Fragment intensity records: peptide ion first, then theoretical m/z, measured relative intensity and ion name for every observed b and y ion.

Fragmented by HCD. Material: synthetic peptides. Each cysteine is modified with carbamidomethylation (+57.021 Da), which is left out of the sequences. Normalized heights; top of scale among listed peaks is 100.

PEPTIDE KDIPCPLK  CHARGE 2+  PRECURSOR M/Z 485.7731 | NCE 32
147.113[20] = y1
244.129[14] = b2
260.197[4] = y2
307.652[3] = b5^2
357.213[11] = b3
357.250[54] = y3
454.266[4] = b4
517.280[11] = y4
614.333[100] = y5
711.349[2] = b6
727.417[28] = y6
824.433[7] = b7
842.444[44] = y7

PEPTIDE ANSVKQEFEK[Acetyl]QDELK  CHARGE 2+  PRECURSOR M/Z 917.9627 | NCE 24
147.113[9] = y1
260.197[19] = y2
273.119[38] = b3
372.188[21] = b4
389.239[19] = y3
504.266[13] = y4
628.341[16] = b6
732.372[71] = y11^2
757.384[18] = b7
781.907[36] = y12^2
788.368[18] = b13^2
802.430[18] = y6
825.423[48] = y13^2
844.910[15] = b14^2
931.473[31] = y7
1078.542[32] = y8
1207.584[46] = y9
1335.643[100] = y10
1463.738[43] = y11

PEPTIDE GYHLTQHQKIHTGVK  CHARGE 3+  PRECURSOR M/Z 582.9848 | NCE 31
147.113[30] = y1
221.092[6] = b2
246.181[3] = y2
303.203[9] = y3
358.151[61] = b3
404.250[18] = y4
419.204[9] = b7^2
455.777[6] = y8^2
471.235[15] = b4
483.233[18] = b8^2
524.307[15] = y9^2
541.309[18] = y5
547.281[15] = b9^2
572.283[6] = b5
588.336[9] = y10^2
603.823[6] = b10^2
638.860[61] = y11^2
654.393[27] = y6
672.352[6] = b11^2
695.402[100] = y12^2
700.341[9] = b6
722.876[3] = b12^2
751.387[6] = b13^2
763.931[49] = y13^2
782.488[27] = y7
800.921[18] = b14^2
837.400[12] = b7
910.547[12] = y8
1047.606[6] = y9

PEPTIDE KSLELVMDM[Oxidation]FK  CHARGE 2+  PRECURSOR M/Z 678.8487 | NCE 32
147.113[100] = y1
216.134[29] = b2
294.181[43] = y2
329.218[21] = b3
441.217[33] = y3
458.261[12] = b4
556.244[31] = y4
571.345[19] = b5
687.284[48] = y5
786.352[38] = y6
801.454[14] = b7
899.437[40] = y7
916.481[26] = b8
1028.479[24] = y8
1141.563[21] = y9
1210.585[12] = b10
1228.595[48] = y10

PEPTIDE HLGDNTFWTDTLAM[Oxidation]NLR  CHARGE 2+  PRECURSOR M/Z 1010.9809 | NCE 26
251.150[100] = b2
423.199[33] = b4
834.450[33] = y7
942.451[33] = y16^2
1050.525[33] = y9

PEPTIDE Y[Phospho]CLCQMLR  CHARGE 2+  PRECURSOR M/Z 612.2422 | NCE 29
175.119[42] = y1
288.203[16] = y2
404.068[42] = b2
419.243[19] = y3
490.727[10] = y7^2
517.152[6] = b3
547.302[18] = y4
707.333[100] = y5
820.417[95] = y6
980.447[6] = y7

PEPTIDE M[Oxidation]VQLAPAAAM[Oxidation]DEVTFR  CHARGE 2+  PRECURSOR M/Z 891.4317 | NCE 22
175.119[2] = y1
247.111[7] = b2
322.187[2] = y2
375.170[18] = b3
423.235[3] = y3
488.254[25] = b4
559.291[53] = b5
612.290[5] = y11^2
647.808[2] = y12^2
727.381[2] = b7
768.380[4] = y14^2
798.418[3] = b8
913.408[2] = y7
984.445[8] = y8
1055.483[2] = y9
1126.520[1] = y10
1223.573[100] = y11
1294.610[21] = y12
1407.694[8] = y13
1535.752[3] = y14

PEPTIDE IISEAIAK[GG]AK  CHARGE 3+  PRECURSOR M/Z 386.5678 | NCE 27
147.113[4] = y1
218.150[15] = y2
227.175[14] = b2
266.166[4] = y4^2
322.708[2] = y5^2
443.250[8] = b4
460.288[39] = y3
514.287[18] = b5
531.325[100] = y4
627.371[2] = b6
644.409[17] = y5
715.446[22] = y6
844.489[3] = y7
931.521[5] = y8

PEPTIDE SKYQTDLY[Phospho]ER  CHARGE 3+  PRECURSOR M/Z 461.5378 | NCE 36
175.119[43] = y1
216.134[21] = b2
304.162[31] = y2
330.641[3] = y4^2
379.198[10] = b3
507.256[3] = b4
547.191[100] = y3
660.275[54] = y4
723.331[8] = b6
775.302[21] = y5
876.350[8] = y6

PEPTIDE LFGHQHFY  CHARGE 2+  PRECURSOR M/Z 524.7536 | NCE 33
182.081[95] = y1
261.160[32] = b2
318.181[8] = b3
329.150[75] = y2
360.682[35] = b6^2
366.167[36] = y5^2
394.677[56] = y6^2
434.217[13] = b7^2
455.240[10] = b4
466.208[77] = y3
468.212[86] = y7^2
583.299[29] = b5
594.267[26] = y4
720.358[75] = b6
731.326[17] = y5
788.347[100] = y6
935.416[47] = y7

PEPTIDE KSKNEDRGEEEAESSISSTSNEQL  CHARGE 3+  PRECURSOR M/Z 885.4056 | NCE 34
132.102[20] = y1
216.134[9] = b2
260.160[37] = y2
344.229[7] = b3
587.278[15] = b10^2
651.800[21] = b11^2
687.318[40] = b12^2
702.342[15] = b6
751.840[77] = b13^2
795.356[47] = b14^2
838.872[100] = b15^2
895.414[67] = b16^2
938.930[74] = b17^2
982.446[26] = b18^2
1032.969[19] = b19^2
1044.507[9] = b9
1076.485[21] = b20^2
1133.507[12] = b21^2
1198.028[16] = b22^2

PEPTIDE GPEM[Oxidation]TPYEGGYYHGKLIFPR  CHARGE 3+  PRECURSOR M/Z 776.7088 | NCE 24
155.081[7] = b2
175.119[1] = y1
272.172[1] = y2
284.124[9] = b3
419.240[3] = y3
431.159[8] = b4
484.295[4] = y8^2
532.207[16] = b5
532.324[2] = y4
565.827[2] = y9^2
645.408[3] = y5
675.870[2] = y11^2
704.380[10] = y12^2
749.801[1] = b13^2
768.902[6] = y13^2
830.525[6] = y7
850.433[5] = y14^2
898.960[100] = y15^2
921.366[1] = b8
949.483[29] = y16^2
967.584[2] = y8
1023.001[15] = y17^2
1087.522[9] = y18^2
1361.535[1] = b12

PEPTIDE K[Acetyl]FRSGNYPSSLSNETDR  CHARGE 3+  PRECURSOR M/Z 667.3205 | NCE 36
175.119[26] = y1
290.146[3] = y2
318.181[2] = b2
366.693[14] = b6^2
391.194[11] = y3
448.225[14] = b7^2
474.282[3] = b3
496.751[3] = b8^2
520.236[8] = y4
553.260[9] = y10^2
618.336[5] = b5
634.279[18] = y5
721.311[71] = y6
732.379[100] = b6
834.395[25] = y7
895.442[76] = b7
921.427[36] = y8
1008.459[50] = y9
1105.512[39] = y10
1166.559[5] = b10